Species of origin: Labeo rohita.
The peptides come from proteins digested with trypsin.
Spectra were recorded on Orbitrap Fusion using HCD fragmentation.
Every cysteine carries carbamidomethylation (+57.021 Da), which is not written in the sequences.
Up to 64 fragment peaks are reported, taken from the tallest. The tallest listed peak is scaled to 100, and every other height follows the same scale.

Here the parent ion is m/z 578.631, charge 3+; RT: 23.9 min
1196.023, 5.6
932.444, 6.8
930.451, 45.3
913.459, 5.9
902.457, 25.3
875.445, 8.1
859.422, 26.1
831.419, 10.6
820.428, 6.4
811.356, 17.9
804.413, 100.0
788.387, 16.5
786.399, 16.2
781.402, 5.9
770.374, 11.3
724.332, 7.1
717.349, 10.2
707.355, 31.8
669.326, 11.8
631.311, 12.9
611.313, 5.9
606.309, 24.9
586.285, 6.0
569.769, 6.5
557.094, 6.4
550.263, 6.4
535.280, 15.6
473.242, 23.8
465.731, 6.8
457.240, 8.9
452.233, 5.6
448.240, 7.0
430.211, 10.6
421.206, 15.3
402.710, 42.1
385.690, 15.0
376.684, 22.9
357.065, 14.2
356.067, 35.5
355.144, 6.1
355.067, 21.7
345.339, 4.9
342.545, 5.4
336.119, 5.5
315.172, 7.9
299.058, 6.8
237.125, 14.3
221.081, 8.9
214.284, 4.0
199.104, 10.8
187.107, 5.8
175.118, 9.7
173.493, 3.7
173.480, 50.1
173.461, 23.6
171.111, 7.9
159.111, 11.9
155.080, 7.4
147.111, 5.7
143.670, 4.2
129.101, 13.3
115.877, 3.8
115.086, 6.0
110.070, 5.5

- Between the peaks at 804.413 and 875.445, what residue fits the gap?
  Taking the difference yields 71.032, in agreement with alanine (A), residue mass 71.037.

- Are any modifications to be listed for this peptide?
  No, none.

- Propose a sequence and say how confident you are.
  ASRPSSTTAAPTASATTR
Reliability: 99%

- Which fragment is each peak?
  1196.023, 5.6 ?
932.444, 6.8 ?
930.451, 45.3 b10
913.459, 5.9 ?
902.457, 25.3 a10
875.445, 8.1 y9
859.422, 26.1 b9
831.419, 10.6 a9
820.428, 6.4 ?
811.356, 17.9 ?
804.413, 100.0 y8
788.387, 16.5 b8
786.399, 16.2 y8-H2O
781.402, 5.9 ?
770.374, 11.3 b8-H2O
724.332, 7.1 ?
717.349, 10.2 ?
707.355, 31.8 y7
669.326, 11.8 b7-H2O
631.311, 12.9 ?
611.313, 5.9 ?
606.309, 24.9 y6
586.285, 6.0 b6
569.769, 6.5 ?
557.094, 6.4 ?
550.263, 6.4 ?
535.280, 15.6 y5
473.242, 23.8 ?
465.731, 6.8 b10 2+
457.240, 8.9 ?
452.233, 5.6 ?
448.240, 7.0 y4
430.211, 10.6 b9 2+
421.206, 15.3 b9-H2O 2+
402.710, 42.1 y8 2+
385.690, 15.0 b8-H2O 2+
376.684, 22.9 ?
357.065, 14.2 ?
356.067, 35.5 ?
355.144, 6.1 ?
355.067, 21.7 ?
345.339, 4.9 ?
342.545, 5.4 ?
336.119, 5.5 ?
315.172, 7.9 b3
299.058, 6.8 ?
237.125, 14.3 ?
221.081, 8.9 ?
214.284, 4.0 ?
199.104, 10.8 int(PT)
187.107, 5.8 ?
175.118, 9.7 y1
173.493, 3.7 ?
173.480, 50.1 ?
173.461, 23.6 ?
171.111, 7.9 int(PT-CO)
159.111, 11.9 ?
155.080, 7.4 ?
147.111, 5.7 ?
143.670, 4.2 ?
129.101, 13.3 ?
115.877, 3.8 ?
115.086, 6.0 ?
110.070, 5.5 ?

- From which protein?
  Microtubule-associated protein (H4Q32_019861, A0ABQ8LE08), residues 838 to 855; the same sequence is also encoded elsewhere (other genes: 1).

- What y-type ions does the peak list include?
  y1, y4, y5, y6, y7, y8 and y9.

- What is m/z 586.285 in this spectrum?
  Assignment for m/z 586.285: b6, i.e. the first 6 residues (ASRPSS), charge 1+.